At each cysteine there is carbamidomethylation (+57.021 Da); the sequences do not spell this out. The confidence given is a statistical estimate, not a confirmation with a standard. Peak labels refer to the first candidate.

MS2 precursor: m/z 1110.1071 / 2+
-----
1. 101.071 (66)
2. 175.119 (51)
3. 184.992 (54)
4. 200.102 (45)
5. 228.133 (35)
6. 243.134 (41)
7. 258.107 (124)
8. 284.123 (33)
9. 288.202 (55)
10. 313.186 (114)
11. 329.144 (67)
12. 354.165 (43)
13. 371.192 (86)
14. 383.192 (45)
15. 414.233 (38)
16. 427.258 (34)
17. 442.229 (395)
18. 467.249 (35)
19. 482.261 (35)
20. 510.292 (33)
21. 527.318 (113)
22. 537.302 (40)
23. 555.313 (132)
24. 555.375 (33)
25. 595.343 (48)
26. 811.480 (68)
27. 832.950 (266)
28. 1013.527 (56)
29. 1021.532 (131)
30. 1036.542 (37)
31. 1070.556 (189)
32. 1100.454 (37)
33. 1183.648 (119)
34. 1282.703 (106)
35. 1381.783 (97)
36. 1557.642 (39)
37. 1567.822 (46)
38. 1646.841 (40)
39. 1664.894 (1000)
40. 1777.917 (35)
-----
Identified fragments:
ion	m/z
y1 +R	175.12
y2 +L	288.20
y7	811.48
y9 +SD	1013.53
y10 +G	1070.56
y11 +L	1183.65
y12 +V	1282.70
y13 +V	1381.78
y16 +PGE	1664.89
y16 2+	832.95
b3 +LAQ	313.19
b4 +E	442.23
b5 +I	555.31
b5-H2O	537.30
b16-H2O	1646.84
a4	414.23
a5	527.32
internal AQ	200.10
internal EI	243.13
internal QE	258.11
internal PGE	284.12
internal AQE	329.14
internal QEI	371.19
internal PGEV	383.19
internal PGEVV	482.26
internal PGEVVL	595.34
imm(Q)	101.07
Proposed sequence: LAQEIPGEVVLGSDQQPAVLR
Confidence: very strong, 99%
PTMs: none | Theoretical neutral mass: 2218.1957 Da | Intensity explained: 85% | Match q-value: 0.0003 | Precursor neutral mass: 2218.200 Da | Order not fixed by the main ion series: L1-Q3, P6-E8, S13-D14, Q15-V19

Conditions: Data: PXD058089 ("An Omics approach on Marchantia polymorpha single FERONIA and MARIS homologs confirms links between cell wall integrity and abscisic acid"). Organism: Marchantia polymorpha. Sample conditions: run type: fraction series; material: thallus with rhizoids; pooled conditions: Tak-1, Tak-2, Mpfer-1, Mpmri-1; extract: strong cation exchange fractionation; fraction: SCX fraction 5. For digestion, trypsin was used. The spectra come from Q Exactive Plus, and fragmentation was by HCD.